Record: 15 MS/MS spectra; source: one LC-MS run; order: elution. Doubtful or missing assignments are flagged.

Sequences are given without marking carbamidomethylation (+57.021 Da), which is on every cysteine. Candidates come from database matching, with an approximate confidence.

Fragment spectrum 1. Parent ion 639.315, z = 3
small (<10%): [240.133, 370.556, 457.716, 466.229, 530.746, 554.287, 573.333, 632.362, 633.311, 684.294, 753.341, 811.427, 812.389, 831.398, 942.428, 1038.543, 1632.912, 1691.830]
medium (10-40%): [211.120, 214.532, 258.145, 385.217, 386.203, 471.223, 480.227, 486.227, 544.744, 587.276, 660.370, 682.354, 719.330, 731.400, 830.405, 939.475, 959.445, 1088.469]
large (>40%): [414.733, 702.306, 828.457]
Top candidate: AREETDKEEPASK[Acetyl]QQK
Assignment confidence: 0.99
Formula: C78H130N24O32; Explained intensity: 81%; Species: Homo sapiens; Measured neutral mass: 1914.923 Da
Assigned peaks: 828.457 is y7, 702.306 is b6, 414.733 is y7++, 480.227 is b8++, 471.223 is b8-H2O++, 660.370 is y5, 544.744 is b9++, 1088.469 is b9, 731.400 is y6, 830.405 is b7, 386.203 is y3-NH3, 587.276 is b5, 211.120 is b2-NH3, 682.354 is int PASK[Acetyl]QQ, 959.445 is b8, 385.217 is y3-H2O, 939.475 is y8-H2O, 486.227 is b4, 258.145 is y2-NH3, 633.311 is parent-H2O+++, 812.389 is b7-H2O, 573.333 is y4, 811.427 is y7-NH3, 684.294 is b6-H2O, 942.428 is b8-NH3

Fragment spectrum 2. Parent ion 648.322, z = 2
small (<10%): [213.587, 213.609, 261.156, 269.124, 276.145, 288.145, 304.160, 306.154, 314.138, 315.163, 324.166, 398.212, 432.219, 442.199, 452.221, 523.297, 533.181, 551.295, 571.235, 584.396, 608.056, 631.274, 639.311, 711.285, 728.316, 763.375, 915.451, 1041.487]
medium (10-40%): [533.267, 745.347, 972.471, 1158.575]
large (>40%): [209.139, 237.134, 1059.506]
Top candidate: HVSGK[Acetyl]PDTQER
Assignment confidence: 0.99
Formula: C53H86N18O20; Explained intensity: 92%; Species: Homo sapiens; Measured neutral mass: 1294.629 Da
Assigned peaks: 1059.506 is y9, 209.139 is a2, 237.134 is b2, 745.347 is y6, 533.267 is y4, 1158.575 is y10, 972.471 is y8, 551.295 is b5, 728.316 is y6-NH3, 1041.487 is y9-H2O, 315.163 is int SGK[Acetyl], 324.166 is b3, 639.311 is parent-H2O++, 523.297 is a5, 571.235 is int PDTQE, 915.451 is y7, 306.154 is b3-H2O, 432.219 is y3, 763.375 is b7, 631.274 is y5-NH3, 304.160 is y2

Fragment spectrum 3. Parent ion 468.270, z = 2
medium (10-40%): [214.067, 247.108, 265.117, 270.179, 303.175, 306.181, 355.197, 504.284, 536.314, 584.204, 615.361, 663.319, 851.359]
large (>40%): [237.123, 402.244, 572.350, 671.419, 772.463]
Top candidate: YTVK[Acetyl]VQR
Assignment confidence: 0.99
Formula: C42H70N12O12; Explained intensity: 71%; Species: Homo sapiens; Measured neutral mass: 934.525 Da
Assigned peaks: 572.350 is y4, 671.419 is y5, 772.463 is y6, 237.123 is a2, 402.244 is y3, 247.108 is b2-H2O, 303.175 is y2, 270.179 is int VK[Acetyl], 265.117 is b2

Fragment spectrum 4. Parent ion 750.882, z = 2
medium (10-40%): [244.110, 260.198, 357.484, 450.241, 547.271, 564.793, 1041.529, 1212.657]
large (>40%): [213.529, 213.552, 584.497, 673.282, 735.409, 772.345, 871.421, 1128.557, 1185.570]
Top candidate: TTLGSK[Acetyl]VVNSCHR
Assignment confidence: 0.99
Formula: C61H105N21O21S; Explained intensity: 54%; Species: Homo sapiens; Measured neutral mass: 1499.749 Da
Assigned peaks: 772.345 is y6, 1185.570 is y10, 871.421 is y7, 673.282 is y5, 1128.557 is y9, 564.793 is y9++, 1041.529 is y8

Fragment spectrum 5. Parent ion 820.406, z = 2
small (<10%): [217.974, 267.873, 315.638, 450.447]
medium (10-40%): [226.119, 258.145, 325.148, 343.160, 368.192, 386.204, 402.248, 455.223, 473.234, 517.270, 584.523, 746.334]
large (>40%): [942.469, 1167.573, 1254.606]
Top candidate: NTK[Acetyl]SPQPVNDDNIR
Assignment confidence: 0.60
Could also be: [Acetyl]-NTKSPQPVNDDNIR (confidence 0.30)
Species: Homo sapiens; Measured neutral mass: 1638.797 Da
Assigned peaks, taking the likeliest candidate: 1167.573 is y10, 942.469 is y8, 1254.606 is y11, 386.204 is b3, 473.234 is b4, 368.192 is b3-H2O, 517.270 is y4, 455.223 is b4-H2O, 402.248 is y3, 226.119 is int PQ, 343.160 is int DNI, 258.145 is int K[Acetyl]S, 746.334 is y6

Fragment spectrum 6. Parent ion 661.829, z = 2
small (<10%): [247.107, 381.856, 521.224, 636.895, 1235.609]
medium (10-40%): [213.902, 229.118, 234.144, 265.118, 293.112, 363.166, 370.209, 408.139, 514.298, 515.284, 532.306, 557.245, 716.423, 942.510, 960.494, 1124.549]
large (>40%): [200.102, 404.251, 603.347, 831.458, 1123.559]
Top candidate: AQYEDIAQK[Acetyl]SK
Assignment confidence: 0.90
Formula: C57H91N15O21; Explained intensity: 85%; Species: Homo sapiens; Measured neutral mass: 1321.643 Da
Assigned peaks: 200.102 is b2, 1123.559 is y9, 603.347 is y5, 404.251 is y3, 831.458 is y7, 960.494 is y8, 716.423 is y6, 532.306 is y4, 408.139 is int YED, 515.284 is y4-NH3, 234.144 is y2, 370.209 is int AQK[Acetyl], 265.118 is int YE-CO, 514.298 is y4-H2O, 363.166 is b3, 293.112 is int YE, 229.118 is int DI, 521.224 is int YEDI

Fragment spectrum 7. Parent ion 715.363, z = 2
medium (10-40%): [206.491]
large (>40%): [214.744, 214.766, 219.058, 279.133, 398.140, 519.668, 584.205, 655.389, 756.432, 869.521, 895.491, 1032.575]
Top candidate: YSM[Oxidation]YLTPK[Acetyl]GGVR
Assignment confidence: 0.90
Formula: C64H100N16O19S; Explained intensity: 47%; Species: Homo sapiens; Measured neutral mass: 1428.711 Da
Assigned peaks: 756.432 is y7, 655.389 is y6, 1032.575 is y9, 869.521 is y8, 398.140 is b3

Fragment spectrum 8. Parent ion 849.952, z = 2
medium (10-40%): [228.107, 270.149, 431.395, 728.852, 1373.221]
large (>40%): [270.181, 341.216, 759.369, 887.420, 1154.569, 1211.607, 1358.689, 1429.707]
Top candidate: VK[Acetyl]AFGPGLQGGSAGSPAR
Assignment confidence: 0.85
Formula: C74H119N23O23; Explained intensity: 82%; Species: Homo sapiens; Measured neutral mass: 1697.889 Da
Assigned peaks: 1211.607 is y14, 270.181 is b2, 1429.707 is y16, 1154.569 is y13, 759.369 is y9, 887.420 is y10, 341.216 is b3, 1358.689 is y15

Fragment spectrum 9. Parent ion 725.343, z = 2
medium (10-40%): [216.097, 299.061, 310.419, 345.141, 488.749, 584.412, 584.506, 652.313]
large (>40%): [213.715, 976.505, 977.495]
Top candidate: SQEEPGK[Acetyl]GSFWR
Assignment confidence: 0.90
Formula: C64H92N18O21; Explained intensity: 51%; Measured neutral mass: 1448.671 Da
Assigned peaks: 976.505 is y8, 216.097 is b2, 652.313 is y5, 488.749 is y8++, 345.141 is b3

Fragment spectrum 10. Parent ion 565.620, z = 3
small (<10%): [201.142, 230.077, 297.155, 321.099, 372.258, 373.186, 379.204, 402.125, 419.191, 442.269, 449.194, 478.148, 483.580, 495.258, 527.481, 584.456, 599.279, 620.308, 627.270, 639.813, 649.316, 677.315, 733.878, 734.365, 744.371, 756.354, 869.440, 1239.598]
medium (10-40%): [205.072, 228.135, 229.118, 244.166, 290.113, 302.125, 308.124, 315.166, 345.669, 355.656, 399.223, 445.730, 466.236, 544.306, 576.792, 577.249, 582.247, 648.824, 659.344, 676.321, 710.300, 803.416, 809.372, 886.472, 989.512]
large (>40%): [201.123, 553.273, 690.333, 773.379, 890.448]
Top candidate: DIK[Acetyl]GSYVSIHSSGFR
Assignment confidence: 0.99
Formula: C75H115N21O24; Explained intensity: 59%; Species: Homo sapiens; Measured neutral mass: 1693.838 Da
Assigned peaks: 201.123 is a2, 890.448 is y8, 690.333 is y6, 553.273 is y5, 648.824 is y12++, 803.416 is y7, 989.512 is y9, 345.669 is y6++, 290.113 is int GSY-H2O, 228.135 is int K[Acetyl]G, 466.236 is y4, 308.124 is int GSY, 445.730 is y8++, 399.223 is b3, 315.166 is int K[Acetyl]GS, 229.118 is b2, 576.792 is y10++, 620.308 is y11++, 733.878 is y13++, 495.258 is y9++, 639.813 is y12-H2O++, 1239.598 is y11, 379.204 is y3, 297.155 is int K[Acetyl]GS-H2O

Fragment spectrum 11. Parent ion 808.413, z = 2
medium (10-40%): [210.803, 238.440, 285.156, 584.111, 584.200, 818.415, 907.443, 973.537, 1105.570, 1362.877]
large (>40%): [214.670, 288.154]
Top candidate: GGK[Acetyl]PEPPAMPQPVPTA
Assignment confidence: 0.85
Formula: C72H114N18O22S; Explained intensity: 50%; Species: Homo sapiens; Measured neutral mass: 1614.811 Da
Assigned peaks: 288.154 is y3, 1105.570 is y11, 907.443 is b9, 285.156 is b3

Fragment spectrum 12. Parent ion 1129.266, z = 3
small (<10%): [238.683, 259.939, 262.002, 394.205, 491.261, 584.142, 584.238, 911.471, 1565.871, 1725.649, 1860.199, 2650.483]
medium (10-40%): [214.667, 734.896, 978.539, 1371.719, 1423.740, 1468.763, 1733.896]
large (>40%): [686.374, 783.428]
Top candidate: TQPPTTVSTGK[Acetyl]PTSQVPAPPPPAQPPPAAVEAAR
Assignment confidence: 0.50
Could also be: [Acetyl]-TQPPTTVSTGKPTSQVPAPPPPAQPPPAAVEAAR (confidence 0.05)
Measured neutral mass: 3384.776 Da
Assigned peaks, taking the likeliest candidate: 783.428 is y16++, 686.374 is y14++, 978.539 is y10, 734.896 is y15++, 1371.719 is y14, 1468.763 is y15, 1565.871 is y16, 491.261 is int PPPAQ

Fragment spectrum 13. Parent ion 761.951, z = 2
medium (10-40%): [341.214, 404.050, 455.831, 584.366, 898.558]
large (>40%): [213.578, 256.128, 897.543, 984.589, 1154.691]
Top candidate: SPALK[Acetyl]SPLQSVVVR
Assignment confidence: 0.90
Formula: C68H119N19O20; Explained intensity: 65%; Species: Homo sapiens; Measured neutral mass: 1521.887 Da
Assigned peaks: 984.589 is y9, 897.543 is y8, 1154.691 is y10, 256.128 is b3

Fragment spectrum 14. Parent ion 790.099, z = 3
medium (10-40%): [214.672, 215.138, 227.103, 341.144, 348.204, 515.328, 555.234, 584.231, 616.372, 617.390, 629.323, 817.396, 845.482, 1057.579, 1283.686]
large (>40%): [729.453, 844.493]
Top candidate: TILSNQTVDIPENVDITLK[Acetyl]GR
Assignment confidence: 0.90
Formula: C102H174N28O36; Explained intensity: 67%; Species: Homo sapiens; Measured neutral mass: 2367.275 Da
Assigned peaks: 844.493 is y7, 729.453 is y6, 616.372 is y5, 341.144 is int PEN, 1057.579 is y9, 1283.686 is y11, 215.138 is b2, 227.103 is int PE, 555.234 is int PENVD, 515.328 is y4

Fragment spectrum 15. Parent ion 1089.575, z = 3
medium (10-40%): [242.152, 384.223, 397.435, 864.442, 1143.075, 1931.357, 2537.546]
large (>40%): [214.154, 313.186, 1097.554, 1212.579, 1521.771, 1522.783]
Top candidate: QIAAK[Acetyl]IDSIPHLNNSTPLVDPSVYGYGVQK
Assignment confidence: 0.60
Measured neutral mass: 3265.703 Da
Assigned peaks: 1097.554 is y10, 214.154 is a2, 1212.579 is y11, 1522.783 is y14 isotope, 1521.771 is y14, 313.186 is b3, 1143.075 is y21++, 242.152 is b2, 864.442 is b16-H2O++, 384.223 is b4

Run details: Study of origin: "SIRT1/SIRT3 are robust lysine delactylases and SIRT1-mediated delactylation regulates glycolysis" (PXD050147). Sample organism: Homo sapiens. HepG2 cell lysates were digested in solution with trypsin. Peptides were enriched with pan anti-Kla or pan anti-Kac antibody beads in NETN buffer, eluted with 0.1% TFA, and analysed label-free on a Q Exactive HF. Recorded for this sample: strain: HepG2; material: cells; health: hepatoblastoma; genotype: wild type; extract: lysine acetylation peptide enrichment (pan anti-Kac). Proteins were cut into peptides with trypsin. Run on Q Exactive HF, fragmented with HCD.